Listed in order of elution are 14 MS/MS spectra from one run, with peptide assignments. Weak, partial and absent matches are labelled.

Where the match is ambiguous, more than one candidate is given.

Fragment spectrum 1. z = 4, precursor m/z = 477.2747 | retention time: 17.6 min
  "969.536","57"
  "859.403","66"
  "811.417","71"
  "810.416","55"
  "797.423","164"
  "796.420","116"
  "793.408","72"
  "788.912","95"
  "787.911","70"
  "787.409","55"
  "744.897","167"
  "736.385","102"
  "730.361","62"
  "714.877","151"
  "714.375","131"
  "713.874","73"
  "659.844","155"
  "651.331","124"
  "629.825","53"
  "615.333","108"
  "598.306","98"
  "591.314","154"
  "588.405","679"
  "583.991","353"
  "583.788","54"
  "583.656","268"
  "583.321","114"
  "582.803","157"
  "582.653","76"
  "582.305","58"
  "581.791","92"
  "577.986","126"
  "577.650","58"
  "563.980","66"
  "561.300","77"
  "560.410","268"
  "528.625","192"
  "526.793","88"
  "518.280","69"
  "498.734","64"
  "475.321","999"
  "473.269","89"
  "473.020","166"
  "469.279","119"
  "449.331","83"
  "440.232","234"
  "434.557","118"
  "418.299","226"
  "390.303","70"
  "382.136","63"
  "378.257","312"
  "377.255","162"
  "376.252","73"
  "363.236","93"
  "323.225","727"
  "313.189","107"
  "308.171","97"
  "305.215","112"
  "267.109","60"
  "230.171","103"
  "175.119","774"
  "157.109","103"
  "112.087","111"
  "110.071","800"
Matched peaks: 475.321 is b(2); 110.071 is immonium H; 588.405 is b(3); 560.410 is a(3); 440.232 is y(8) 3+; 418.299 is b(1); 744.897 is y(10) 2+; 473.020 is parent-NH3 4+; 582.803 is y(7)-NH3 2+; 659.844 is y(8) 2+; 591.314 is y(7) 2+; 651.331 is y(8)-NH3 2+; 469.279 is y(5) 2+; 305.215 is whole tag; 112.087 is immonium R-NH3; 313.189 is y(5) 3+; 736.385 is y(10)-NH3 2+; 363.236 is b(4) 2+; 473.269 is parent-NH3 4+ isotope; 526.793 is y(6) 2+; 390.303 is a(1); 518.280 is y(6)-NH3 2+; 382.136 is internal-HED; 267.109 is internal-HE; 582.305 is y(7)-H2O 2+; 969.536 is b(6)
Possible identities:
#1 (tmtpro)-LGIHEDSQN(deam)RK(tmtpro) (possible)
#2 (tmtpro)-LGIHEDSQ(deam)NRK(tmtpro) (unlikely)
The doubt is over which residue is modified.

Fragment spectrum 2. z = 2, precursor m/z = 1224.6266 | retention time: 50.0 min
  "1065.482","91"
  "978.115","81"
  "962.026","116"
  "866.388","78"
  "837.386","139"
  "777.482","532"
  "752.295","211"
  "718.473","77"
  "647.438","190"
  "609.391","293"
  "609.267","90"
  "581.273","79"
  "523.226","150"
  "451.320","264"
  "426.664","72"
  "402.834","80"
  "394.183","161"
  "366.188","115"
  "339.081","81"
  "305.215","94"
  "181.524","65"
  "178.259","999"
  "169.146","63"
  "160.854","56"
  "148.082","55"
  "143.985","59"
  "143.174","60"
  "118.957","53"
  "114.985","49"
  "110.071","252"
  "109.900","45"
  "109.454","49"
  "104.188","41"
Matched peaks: 777.482 is y(5); 609.391 is y(3); 451.320 is y(1); 110.071 is immonium H; 752.295 is b(8); 394.183 is b(4); 523.226 is b(5); 366.188 is a(4); 305.215 is whole tag
Possible identities:
#1 NAAHEDGGIYSLTVENPAGTK(tmtpro) (probable)
Modifications: a TMTpro tag on K21; Monoisotopic mass: 2447.2253 Da

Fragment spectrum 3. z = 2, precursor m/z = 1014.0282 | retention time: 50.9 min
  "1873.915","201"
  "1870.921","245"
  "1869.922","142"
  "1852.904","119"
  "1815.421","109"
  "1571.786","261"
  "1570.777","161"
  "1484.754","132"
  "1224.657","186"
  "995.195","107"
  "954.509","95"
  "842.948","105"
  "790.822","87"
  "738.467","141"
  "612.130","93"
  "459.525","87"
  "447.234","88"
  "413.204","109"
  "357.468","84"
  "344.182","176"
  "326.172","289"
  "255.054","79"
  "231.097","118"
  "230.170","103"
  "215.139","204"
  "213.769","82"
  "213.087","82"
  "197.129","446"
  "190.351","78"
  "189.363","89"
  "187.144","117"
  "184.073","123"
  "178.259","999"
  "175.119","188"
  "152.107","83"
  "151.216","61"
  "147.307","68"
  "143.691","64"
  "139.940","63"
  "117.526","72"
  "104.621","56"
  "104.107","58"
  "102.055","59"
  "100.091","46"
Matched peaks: 197.129 is b(2)-H2O; 326.172 is b(3)-H2O; 1571.786 is y(10) isotope; 215.139 is b(2); 175.119 is y(1); 1224.657 is y(7); 344.182 is b(3); 1570.777 is y(10); 738.467 is y(3); 187.144 is a(2); 102.055 is immonium E
Possible identities:
#1 LTELSMQDEELMK(tmtpro)R (probable)
Modifications: a TMTpro tag on K13; Monoisotopic mass: 2026.0400 Da

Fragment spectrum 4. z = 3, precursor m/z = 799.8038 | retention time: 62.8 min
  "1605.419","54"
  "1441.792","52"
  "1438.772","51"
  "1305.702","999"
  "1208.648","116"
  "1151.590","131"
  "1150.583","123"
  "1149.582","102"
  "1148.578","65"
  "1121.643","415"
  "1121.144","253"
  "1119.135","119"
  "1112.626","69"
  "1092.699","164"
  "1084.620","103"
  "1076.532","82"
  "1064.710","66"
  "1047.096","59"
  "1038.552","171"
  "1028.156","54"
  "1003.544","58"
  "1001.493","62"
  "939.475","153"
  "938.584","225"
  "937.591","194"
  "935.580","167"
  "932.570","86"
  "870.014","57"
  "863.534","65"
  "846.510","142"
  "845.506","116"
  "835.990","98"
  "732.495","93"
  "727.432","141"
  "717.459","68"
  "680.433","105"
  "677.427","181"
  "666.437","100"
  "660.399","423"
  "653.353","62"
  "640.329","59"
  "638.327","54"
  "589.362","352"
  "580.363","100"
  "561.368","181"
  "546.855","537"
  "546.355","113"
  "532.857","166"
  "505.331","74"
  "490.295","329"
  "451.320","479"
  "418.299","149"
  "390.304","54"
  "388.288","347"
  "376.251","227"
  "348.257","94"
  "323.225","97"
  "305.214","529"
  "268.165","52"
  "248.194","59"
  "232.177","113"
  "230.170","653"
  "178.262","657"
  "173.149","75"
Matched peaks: 1305.702 is y(9); 546.855 is b(5) 2+; 305.214 is whole tag; 451.320 is y(1); 660.399 is b(4); 589.362 is b(3); 490.295 is b(2); 376.251 is b(1); 561.368 is a(3); 1038.552 is y(6); 1092.699 is b(5); 939.475 is y(5); 727.432 is y(3); 1208.648 is y(8); 680.433 is b(8) 2+; 580.363 is y(2); 835.990 is b(11) 2+; 348.257 is a(1); 717.459 is internal-NVAK(tmtpro); 1064.710 is a(5); 653.353 is y(9) 2+; 268.165 is internal-PGL
Possible identities:
#1 (tmtpro)-ANVAK(tmtpro)PGLVD(-h2o)DFEK(tmtpro) (possible)
#2 (tmtpro)-ANVAK(tmtpro)PGLVDD(-h2o)FEK(tmtpro) (possible)
The doubt is over which residue is modified.

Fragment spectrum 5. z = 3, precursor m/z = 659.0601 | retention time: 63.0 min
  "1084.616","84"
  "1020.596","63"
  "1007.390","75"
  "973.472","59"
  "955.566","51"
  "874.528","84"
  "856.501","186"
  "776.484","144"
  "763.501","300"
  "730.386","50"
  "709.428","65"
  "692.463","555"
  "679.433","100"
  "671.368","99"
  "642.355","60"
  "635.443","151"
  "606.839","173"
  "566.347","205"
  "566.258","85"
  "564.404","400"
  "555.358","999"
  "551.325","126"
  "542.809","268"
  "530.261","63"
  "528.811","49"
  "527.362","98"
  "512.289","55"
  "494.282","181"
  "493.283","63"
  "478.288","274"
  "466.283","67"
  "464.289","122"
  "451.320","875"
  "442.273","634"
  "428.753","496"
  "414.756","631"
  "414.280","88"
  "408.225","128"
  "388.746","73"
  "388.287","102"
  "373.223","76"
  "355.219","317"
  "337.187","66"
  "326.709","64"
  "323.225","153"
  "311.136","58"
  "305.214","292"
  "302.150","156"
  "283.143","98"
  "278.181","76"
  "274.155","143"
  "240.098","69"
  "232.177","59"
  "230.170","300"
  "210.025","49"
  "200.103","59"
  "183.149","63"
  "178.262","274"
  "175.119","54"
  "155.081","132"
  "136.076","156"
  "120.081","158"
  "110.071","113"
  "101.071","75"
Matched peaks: 555.358 is b(2); 451.320 is y(1); 442.273 is b(1); 692.463 is y(4); 428.753 is b(5) 2+; 564.404 is y(2); 355.219 is b(4) 2+; 763.501 is y(5); 305.214 is whole tag; 478.288 is b(6) 2+; 542.809 is b(7) 2+; 856.501 is b(5); 606.839 is b(8) 2+; 120.081 is immonium F; 302.150 is internal-PGF; 635.443 is y(3); 155.081 is internal-PG; 110.071 is immonium H; 527.362 is a(2); 414.280 is a(1); 1084.616 is b(7); 874.528 is y(6)-NH3; 278.181 is b(2) 2+; 101.071 is immonium Q; 709.428 is b(4); 326.709 is b(3) 2+; 1020.596 is y(7); 530.261 is internal-PGFVE; 642.355 is b(9) 2+; 200.103 is internal-QA; 955.566 is b(6)
Possible identities:
#1 (tmtpro)-HLPGFVEQAGALK(tmtpro) (confident)
Modifications: a TMTpro tag on the N-terminus and a TMTpro tag on K13; Monoisotopic mass: 1974.1548 Da; Peptide ends: one end was not made by the enzyme

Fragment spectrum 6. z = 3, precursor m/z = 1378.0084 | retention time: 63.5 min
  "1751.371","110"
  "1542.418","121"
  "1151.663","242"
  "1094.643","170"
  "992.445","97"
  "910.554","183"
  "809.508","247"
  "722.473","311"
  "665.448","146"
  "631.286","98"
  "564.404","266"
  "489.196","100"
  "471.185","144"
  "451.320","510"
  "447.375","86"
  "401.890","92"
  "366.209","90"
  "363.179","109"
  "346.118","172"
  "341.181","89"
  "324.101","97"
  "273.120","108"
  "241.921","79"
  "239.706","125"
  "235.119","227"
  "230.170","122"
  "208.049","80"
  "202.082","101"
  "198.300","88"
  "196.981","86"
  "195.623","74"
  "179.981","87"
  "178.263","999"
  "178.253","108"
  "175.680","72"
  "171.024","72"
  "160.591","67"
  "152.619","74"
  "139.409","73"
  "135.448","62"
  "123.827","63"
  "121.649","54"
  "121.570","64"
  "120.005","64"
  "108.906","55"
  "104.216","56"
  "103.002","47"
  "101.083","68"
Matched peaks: 451.320 is y(1); 722.473 is y(4); 564.404 is y(2); 809.508 is y(5); 1151.663 is y(9); 910.554 is y(6); 346.118 is internal-C(cam)GQ; 1094.643 is y(8); 665.448 is y(3); 471.185 is b(6)-H2O; 363.179 is internal-PHQ; 273.120 is b(4); 202.082 is b(3); 489.196 is b(6)
Possible identities:
#1 SGGASEPLLPHQPSLETQLYC(cam)GQAEGGSEGPSTSGTLK(tmtpro) (probable)
Modifications: carbamidomethylation on C21 and a TMTpro tag on K38; Monoisotopic mass: 4131.0027 Da

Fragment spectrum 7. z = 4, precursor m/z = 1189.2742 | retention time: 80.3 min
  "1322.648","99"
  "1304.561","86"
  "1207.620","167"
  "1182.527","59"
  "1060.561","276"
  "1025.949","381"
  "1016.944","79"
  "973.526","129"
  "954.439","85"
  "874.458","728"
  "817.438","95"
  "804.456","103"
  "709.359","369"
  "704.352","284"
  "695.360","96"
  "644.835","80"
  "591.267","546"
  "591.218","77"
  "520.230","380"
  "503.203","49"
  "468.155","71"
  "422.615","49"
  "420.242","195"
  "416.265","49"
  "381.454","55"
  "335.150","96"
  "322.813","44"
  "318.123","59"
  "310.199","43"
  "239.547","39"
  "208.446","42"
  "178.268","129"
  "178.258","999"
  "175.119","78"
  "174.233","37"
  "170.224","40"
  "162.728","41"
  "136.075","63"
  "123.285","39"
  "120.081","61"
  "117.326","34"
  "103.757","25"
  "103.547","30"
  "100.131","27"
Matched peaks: 874.458 is y(8); 591.267 is y(5); 1025.949 is b(14) 2+; 520.230 is y(4); 709.359 is b(9) 2+; 704.352 is y(6); 1060.561 is y(10); 420.242 is b(1); 1207.620 is y(11); 973.526 is y(9); 804.456 is b(4); 1322.648 is y(12); 335.150 is y(2); 817.438 is y(7); 644.835 is b(8) 2+; 1016.944 is b(14)-H2O 2+; 175.119 is y(1); 136.075 is immonium Y; 120.081 is immonium F; 318.123 is y(2)-NH3; 503.203 is y(4)-NH3
Possible identities:
#1 (tmtpro)-DIRDPNLC(cam)EPC(cam)TC(cam)DPAGSEN(deam)GGIC(cam)DGYTDFSVGLIAGQC(cam)R isolated at M+2 (probable)
Modifications: a TMTpro tag on the N-terminus, carbamidomethylation on C8, carbamidomethylation on C11, carbamidomethylation on C13, deamidation on N20, carbamidomethylation on C24 and carbamidomethylation on C39; Monoisotopic mass: 4751.0627 Da

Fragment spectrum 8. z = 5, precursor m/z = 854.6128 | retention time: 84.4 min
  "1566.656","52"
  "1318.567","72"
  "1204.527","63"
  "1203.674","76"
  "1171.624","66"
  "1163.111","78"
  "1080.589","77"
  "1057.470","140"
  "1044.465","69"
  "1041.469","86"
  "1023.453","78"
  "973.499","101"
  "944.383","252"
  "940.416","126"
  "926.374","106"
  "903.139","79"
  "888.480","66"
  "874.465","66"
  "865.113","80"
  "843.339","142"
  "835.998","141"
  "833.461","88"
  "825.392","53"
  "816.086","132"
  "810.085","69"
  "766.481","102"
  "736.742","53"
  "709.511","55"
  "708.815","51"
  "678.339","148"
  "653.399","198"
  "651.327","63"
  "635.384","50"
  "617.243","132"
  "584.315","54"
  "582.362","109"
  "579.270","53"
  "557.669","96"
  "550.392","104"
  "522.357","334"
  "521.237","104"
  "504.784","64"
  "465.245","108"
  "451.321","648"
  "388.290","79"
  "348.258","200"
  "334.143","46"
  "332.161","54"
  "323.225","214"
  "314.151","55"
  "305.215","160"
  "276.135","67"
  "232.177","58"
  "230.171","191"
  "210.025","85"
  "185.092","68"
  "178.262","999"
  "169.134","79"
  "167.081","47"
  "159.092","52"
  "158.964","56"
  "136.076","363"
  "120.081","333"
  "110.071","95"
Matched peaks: 451.321 is y(1); 136.076 is immonium Y; 522.357 is y(2); 120.081 is immonium F; 653.399 is y(3); 305.215 is whole tag; 940.416 is b(5); 465.245 is b(1); 766.481 is y(4); 110.071 is immonium H; 1041.469 is b(6); 1023.453 is b(6)-H2O; 1318.567 is b(8); 1204.527 is b(7); 651.327 is b(2); 579.270 is internal-PGVMHG; 825.392 is b(4); 159.092 is immonium W; 635.384 is y(3)-H2O
Possible identities:
#1 (tmtpro)-C(cam)WSSDTYNPVPGVMHGVPSSN(deam)NYQGGFGTTLMAK(tmtpro) (unlikely)
#2 (tmtpro)-C(cam)WSSDTYNPVPGVMHGVPSSNN(deam)YQGGFGTTLMAK(tmtpro) (unlikely)
#3 (tmtpro)-C(cam)WSSDTYNPVPGVMHGVPSSNNYQ(deam)GGFGTTLMAK(tmtpro) (unlikely)
#4 (tmtpro)-C(cam)WSSDTYNPVPGVMHGVPSSNNYQGGFGTTLMAK(tmtpro) isolated at M+1 (unlikely)
The 1 Da shift has two readings: isotope or deamidation.

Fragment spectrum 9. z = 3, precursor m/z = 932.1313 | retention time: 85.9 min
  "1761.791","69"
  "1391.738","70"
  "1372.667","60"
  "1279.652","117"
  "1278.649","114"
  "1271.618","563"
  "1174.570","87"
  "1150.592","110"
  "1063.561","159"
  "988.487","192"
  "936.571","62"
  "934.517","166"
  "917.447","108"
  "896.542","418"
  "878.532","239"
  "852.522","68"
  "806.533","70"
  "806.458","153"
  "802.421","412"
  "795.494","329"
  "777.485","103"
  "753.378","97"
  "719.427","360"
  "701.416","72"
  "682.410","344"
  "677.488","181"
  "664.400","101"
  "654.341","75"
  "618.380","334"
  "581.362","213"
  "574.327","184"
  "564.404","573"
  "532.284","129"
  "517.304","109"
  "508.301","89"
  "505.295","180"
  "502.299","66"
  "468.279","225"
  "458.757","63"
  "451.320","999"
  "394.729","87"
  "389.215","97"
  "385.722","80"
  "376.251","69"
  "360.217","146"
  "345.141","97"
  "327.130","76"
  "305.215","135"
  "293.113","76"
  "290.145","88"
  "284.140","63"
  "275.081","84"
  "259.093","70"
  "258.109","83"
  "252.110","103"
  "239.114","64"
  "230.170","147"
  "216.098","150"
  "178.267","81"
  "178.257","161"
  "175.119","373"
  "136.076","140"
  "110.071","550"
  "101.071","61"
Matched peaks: 1271.618 is y(10); 110.071 is immonium H; 896.542 is b(5); 802.421 is y(6); 175.119 is y(1); 682.410 is b(3); 795.494 is b(4); 878.532 is b(5)-H2O; 468.279 is b(1); 581.362 is b(2); 988.487 is y(8); 574.327 is b(7) 2+; 216.098 is internal-NT; 136.076 is immonium Y; 305.215 is whole tag; 517.304 is b(6) 2+; 917.447 is y(7); 252.110 is internal-HN; 777.485 is b(4)-H2O; 664.400 is b(3)-H2O; 389.215 is y(3); 753.378 is b(10)-NH3 2+; 508.301 is b(6)-H2O 2+; 290.145 is y(2); 1174.570 is y(9); 275.081 is internal-NC(cam); 654.341 is b(8) 2+; 502.299 is y(4); 239.114 is internal-TH; 284.140 is internal-PW; 1372.667 is y(11)
Possible identities:
#1 (tmtpro)-YLTLTHNC(cam)NTPWADNWLVDR isolated at M+1 (probable)
Modifications: a TMTpro tag on the N-terminus and carbamidomethylation on C8; Monoisotopic mass: 2792.3665 Da

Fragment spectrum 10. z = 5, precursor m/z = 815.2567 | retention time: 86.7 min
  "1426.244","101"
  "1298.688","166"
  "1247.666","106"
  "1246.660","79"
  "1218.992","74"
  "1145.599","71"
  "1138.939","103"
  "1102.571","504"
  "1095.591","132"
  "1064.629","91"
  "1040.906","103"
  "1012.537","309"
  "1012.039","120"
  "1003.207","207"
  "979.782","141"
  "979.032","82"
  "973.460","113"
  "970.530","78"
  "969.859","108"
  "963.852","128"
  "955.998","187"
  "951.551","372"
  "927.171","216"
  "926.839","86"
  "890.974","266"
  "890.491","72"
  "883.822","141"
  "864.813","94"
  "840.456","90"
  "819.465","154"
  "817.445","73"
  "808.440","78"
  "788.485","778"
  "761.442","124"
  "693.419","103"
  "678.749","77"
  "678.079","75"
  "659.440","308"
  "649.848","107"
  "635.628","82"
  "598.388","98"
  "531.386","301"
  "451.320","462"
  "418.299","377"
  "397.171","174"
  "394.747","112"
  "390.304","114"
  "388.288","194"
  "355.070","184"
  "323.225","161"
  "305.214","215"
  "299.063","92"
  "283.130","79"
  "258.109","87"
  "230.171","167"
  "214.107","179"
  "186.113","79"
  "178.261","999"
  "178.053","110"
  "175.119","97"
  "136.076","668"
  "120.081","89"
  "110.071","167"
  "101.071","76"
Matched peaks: 788.485 is b(4); 136.076 is immonium Y; 418.299 is b(1); 951.551 is b(5); 1012.537 is y(19) 2+ isotope; 659.440 is b(3); 531.386 is b(2); 890.974 is y(17) 2+; 927.171 is y(23) 3+ isotope; 305.214 is whole tag; 1003.207 is y(25) 3+; 110.071 is immonium H; 1298.688 is y(12); 883.822 is y(22) 3+; 1012.039 is y(19) 2+; 390.304 is a(1); 649.848 is y(12) 2+; 1040.906 is y(26) 3+; 175.119 is y(1); 864.813 is y(21) 3+; 1064.629 is b(6); 840.456 is y(16) 2+; 258.109 is internal-QE; 926.839 is y(23) 3+; 101.071 is immonium Q
Possible identities:
#1 (tmtpro)-ILQEYITQEGHK(tmtpro)LETGAPRPPATVTNAVSWR isolated at M+1 (probable)
Modifications: a TMTpro tag on the N-terminus and a TMTpro tag on K12; Monoisotopic mass: 4070.2198 Da

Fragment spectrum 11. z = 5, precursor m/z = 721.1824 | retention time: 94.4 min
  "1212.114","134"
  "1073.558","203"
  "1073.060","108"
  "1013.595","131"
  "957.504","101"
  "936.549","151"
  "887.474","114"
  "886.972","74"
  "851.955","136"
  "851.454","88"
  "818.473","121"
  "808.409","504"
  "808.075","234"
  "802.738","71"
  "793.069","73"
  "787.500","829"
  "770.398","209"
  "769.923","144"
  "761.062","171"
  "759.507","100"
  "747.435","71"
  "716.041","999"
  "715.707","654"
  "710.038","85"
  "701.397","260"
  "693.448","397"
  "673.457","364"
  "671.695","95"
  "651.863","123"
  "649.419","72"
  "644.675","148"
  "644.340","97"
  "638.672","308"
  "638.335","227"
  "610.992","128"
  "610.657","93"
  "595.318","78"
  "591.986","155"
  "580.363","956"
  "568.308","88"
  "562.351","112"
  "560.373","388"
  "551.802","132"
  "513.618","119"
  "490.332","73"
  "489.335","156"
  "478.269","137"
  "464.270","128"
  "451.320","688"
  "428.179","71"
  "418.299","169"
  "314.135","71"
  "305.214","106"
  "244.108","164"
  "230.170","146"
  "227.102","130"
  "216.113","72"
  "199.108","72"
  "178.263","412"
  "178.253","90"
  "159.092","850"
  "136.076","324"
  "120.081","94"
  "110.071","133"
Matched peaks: 716.041 is b(17) 3+ isotope; 580.363 is y(2); 159.092 is immonium W; 451.320 is y(1); 715.707 is b(17) 3+; 808.409 is b(19) 3+ isotope; 693.448 is y(3); 136.076 is immonium Y; 701.397 is b(10) 2+; 808.075 is b(19) 3+; 1073.558 is b(17) 2+ isotope; 244.108 is internal-GW; 936.549 is y(5); 644.675 is b(15) 3+ isotope; 769.923 is b(11) 2+; 478.269 is b(6) 2+; 851.955 is b(12) 2+ isotope; 110.071 is immonium H; 551.802 is b(7) 2+; 610.992 is b(14) 3+ isotope; 651.863 is b(9) 2+; 818.473 is b(5); 513.618 is b(11) 3+; 887.474 is b(13) 2+ isotope; 562.351 is y(2)-H2O; 1073.060 is b(17) 2+; 305.214 is whole tag; 957.504 is b(15)-NH3 2+; 644.340 is b(15) 3+; 120.081 is immonium F; 610.657 is b(14) 3+; 851.454 is b(12) 2+; 595.318 is b(8) 2+; 886.972 is b(13) 2+; 490.332 is b(2); 216.113 is internal-GW-CO; 747.435 is b(4)
Possible identities:
#1 GK(tmtpro)QEAHFSLVHYAGTVDYNIMGWLEK(tmtpro) (confident)
Modifications: a TMTpro tag on K2 and a TMTpro tag on K26; Monoisotopic mass: 3600.8685 Da

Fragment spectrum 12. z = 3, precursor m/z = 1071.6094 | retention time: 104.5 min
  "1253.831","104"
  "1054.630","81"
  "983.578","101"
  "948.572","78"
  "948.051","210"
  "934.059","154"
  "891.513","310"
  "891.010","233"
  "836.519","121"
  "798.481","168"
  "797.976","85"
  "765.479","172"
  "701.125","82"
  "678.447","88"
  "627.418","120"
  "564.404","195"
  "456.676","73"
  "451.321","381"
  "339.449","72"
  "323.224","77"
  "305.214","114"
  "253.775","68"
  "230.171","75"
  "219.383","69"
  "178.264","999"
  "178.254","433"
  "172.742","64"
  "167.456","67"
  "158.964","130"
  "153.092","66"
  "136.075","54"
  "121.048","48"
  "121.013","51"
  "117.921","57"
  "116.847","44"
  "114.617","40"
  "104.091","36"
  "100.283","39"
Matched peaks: no ion series assigned
Possible identities: unidentified

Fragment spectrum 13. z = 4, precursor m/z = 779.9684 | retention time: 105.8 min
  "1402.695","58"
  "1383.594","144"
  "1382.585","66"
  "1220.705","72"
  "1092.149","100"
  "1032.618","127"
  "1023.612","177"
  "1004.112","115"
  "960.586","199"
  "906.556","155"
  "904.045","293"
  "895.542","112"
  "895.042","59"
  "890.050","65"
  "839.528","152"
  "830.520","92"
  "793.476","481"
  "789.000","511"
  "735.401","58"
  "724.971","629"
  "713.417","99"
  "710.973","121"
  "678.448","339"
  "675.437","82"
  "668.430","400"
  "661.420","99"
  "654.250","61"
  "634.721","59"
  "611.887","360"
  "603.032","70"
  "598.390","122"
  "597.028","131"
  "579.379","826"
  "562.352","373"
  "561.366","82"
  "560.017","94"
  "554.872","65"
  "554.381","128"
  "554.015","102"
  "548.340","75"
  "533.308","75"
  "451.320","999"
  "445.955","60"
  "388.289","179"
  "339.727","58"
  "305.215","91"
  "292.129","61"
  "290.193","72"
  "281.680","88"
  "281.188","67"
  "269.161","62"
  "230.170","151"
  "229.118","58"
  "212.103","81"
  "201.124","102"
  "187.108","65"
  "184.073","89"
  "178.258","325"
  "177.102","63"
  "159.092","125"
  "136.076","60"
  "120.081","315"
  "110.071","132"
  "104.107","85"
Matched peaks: 451.320 is y(1); 579.379 is y(2); 724.971 is b(7) 2+; 789.000 is b(8) 2+; 793.476 is y(4); 668.430 is b(6) 2+; 562.352 is b(2); 611.887 is b(5) 2+; 678.448 is y(3); 120.081 is immonium F; 904.045 is b(10) 2+; 960.586 is b(11) 2+; 1023.612 is b(13)-H2O 2+; 906.556 is y(5); 839.528 is b(9) 2+; 1032.618 is b(13) 2+; 1004.112 is b(12) 2+; 895.542 is b(10)-H2O 2+ isotope; 201.124 is internal-LS; 661.420 is y(3)-NH3; 560.017 is b(9) 3+; 830.520 is b(9)-H2O 2+; 305.215 is whole tag; 281.680 is b(2) 2+; 561.366 is y(2)-H2O; 675.437 is b(3); 548.340 is internal-K(tmtpro)D; 290.193 is y(2) 2+; 603.032 is b(10) 3+; 292.129 is internal-SGF; 445.955 is b(6) 3+; 895.042 is b(10)-H2O 2+; 339.727 is y(3) 2+; 229.118 is internal-DL
Possible identities:
#1 K(tmtpro)ELK(tmtpro)DLLQTELSGFLDVQK(tmtpro) (probable)
#2 (tmtpro)-KELK(tmtpro)DLLQTELSGFLDVQK(tmtpro) (unlikely)
The doubt is over which residue is modified.
Modifications: a TMTpro tag on K1, a TMTpro tag on K4 and a TMTpro tag on K19; Monoisotopic mass: 3115.8314 Da

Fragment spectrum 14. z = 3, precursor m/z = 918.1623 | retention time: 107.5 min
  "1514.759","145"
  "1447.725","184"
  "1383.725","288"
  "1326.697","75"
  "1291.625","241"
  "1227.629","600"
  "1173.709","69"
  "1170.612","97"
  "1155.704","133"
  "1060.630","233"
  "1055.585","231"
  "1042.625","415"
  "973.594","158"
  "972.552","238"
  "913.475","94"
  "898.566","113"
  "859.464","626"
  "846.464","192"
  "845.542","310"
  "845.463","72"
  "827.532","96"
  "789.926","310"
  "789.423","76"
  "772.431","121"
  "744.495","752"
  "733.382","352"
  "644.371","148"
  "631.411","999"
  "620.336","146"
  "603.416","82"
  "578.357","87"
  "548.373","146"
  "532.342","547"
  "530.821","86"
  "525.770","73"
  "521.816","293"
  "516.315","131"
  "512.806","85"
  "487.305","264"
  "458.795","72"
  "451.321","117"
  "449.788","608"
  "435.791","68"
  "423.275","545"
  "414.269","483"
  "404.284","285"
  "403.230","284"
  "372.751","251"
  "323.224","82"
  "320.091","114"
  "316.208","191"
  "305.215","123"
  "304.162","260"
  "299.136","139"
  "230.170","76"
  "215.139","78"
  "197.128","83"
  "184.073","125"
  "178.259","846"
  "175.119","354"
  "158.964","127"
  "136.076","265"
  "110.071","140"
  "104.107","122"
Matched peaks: 631.411 is b(3); 744.495 is b(4); 859.464 is y(7); 1227.629 is y(11)-CH4SO; 532.342 is b(2); 1042.625 is b(8)-H2O; 175.119 is y(1); 845.542 is b(5); 1383.725 is y(13)-CH4SO; 404.284 is b(1); 403.230 is y(3); 304.162 is y(2); 1291.625 is y(11); 972.552 is y(8); 1060.630 is b(8); 1055.585 is y(9)-CH4SO; 1447.725 is y(13); 973.594 is b(7); 644.371 is y(5); 1514.759 is y(14)-CH4SO; 1155.704 is b(9)-H2O; 516.315 is y(4); 305.215 is whole tag; 772.431 is y(6); 320.091 is internal-GDM(ox); 898.566 is b(6)-H2O; 1170.612 is y(10)-CH4SO; 827.532 is b(5)-H2O; 197.128 is internal-LT-H2O; 603.416 is a(3); 215.139 is internal-LT; 1326.697 is y(12)-CH4SO; 1173.709 is b(9)
Possible identities:
#1 (tmtpro)-VQVLTAGSLMGVGDM(ox)ISQQLVER isolated at M+1 (confident)
Modifications: a TMTpro tag on the N-terminus and oxidation on M15; Monoisotopic mass: 2750.4631 Da

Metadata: Sample species: Mus musculus. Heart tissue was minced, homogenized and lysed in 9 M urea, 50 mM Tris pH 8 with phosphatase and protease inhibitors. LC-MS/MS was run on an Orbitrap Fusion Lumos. Digested with trypsin. Fragmentation: HCD; instrument: Orbitrap Fusion Lumos.